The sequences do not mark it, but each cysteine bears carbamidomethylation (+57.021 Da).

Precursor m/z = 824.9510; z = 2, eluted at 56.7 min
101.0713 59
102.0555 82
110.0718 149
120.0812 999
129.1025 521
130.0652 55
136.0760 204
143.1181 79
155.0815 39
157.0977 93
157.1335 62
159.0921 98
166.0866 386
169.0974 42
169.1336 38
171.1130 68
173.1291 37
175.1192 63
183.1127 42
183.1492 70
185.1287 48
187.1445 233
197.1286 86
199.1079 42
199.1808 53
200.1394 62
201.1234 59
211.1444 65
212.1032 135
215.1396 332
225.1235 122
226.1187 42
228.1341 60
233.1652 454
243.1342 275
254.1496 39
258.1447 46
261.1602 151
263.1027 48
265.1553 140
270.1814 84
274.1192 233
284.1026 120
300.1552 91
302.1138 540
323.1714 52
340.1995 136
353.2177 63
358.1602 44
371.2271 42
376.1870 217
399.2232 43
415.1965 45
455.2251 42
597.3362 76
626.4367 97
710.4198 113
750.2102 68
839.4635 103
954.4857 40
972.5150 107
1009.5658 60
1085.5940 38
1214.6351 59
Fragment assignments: y1 = 166.09, y2 = 265.16, b2 = 261.16, b3 = 376.19, b9 = 972.52, b10 = 1085.59, b11 = 1214.64, b4-H2O = 455.23, a2 = 233.17, int. TGV = 258.14, int. GVI = 270.18, int. ELG = 300.16, int. PNK = 340.20, int. TGVI = 371.23, int. GVIE = 399.22, int. PNKTGV = 597.34, E immonium = 102.06, F immonium = 120.08
Proposed peptides:
1) LFDPNKTGVIELGVF	0.99
Modifications: none
Theoretical neutral mass: 1647.8872 Da
Error: +0.1 ppm
Bond coverage: 7 of 14
From protein: EF-hand domain-containing protein (A0A1I8GCD0)
Position in protein: 44-58
Organism: Macrostomum lignano
Order not shown by the fragments: L1-F2, P4-V9, L12-G13

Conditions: Sample source (organism): Macrostomum lignano. Proteins were proteolysed with trypsin. Instrument: Q Exactive; fragmentation: HCD.